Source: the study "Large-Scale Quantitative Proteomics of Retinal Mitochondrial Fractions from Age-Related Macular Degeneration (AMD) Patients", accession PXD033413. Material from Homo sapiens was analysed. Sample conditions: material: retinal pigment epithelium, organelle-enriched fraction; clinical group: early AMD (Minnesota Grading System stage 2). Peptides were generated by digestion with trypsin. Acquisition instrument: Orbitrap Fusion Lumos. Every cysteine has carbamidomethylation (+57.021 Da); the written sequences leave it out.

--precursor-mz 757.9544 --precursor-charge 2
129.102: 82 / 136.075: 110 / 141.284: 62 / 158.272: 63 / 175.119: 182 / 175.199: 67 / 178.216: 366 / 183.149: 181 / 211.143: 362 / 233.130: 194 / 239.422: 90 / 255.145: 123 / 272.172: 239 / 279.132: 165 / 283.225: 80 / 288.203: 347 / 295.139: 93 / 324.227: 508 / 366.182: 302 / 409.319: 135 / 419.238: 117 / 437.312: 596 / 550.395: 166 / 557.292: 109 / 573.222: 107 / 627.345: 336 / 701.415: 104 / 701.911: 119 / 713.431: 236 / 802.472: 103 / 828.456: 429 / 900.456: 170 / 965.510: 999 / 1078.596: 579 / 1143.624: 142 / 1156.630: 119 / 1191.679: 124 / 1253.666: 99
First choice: LLPLLPGLLESHGR
Certainty: 60%
Competing matches: LPLLLPGLLESHGR - 25%
Two adjacent residues could be the other way round.
Matched peaks (first sequence): {"y1": 175.119, "b3": 324.227, "a4": 409.319, "b4": 437.312, "b5": 550.395, "y13 2+": 701.415, "y13 2+ M+1": 701.911, "y9": 965.510, "y10": 1078.596, "y11": 1191.679}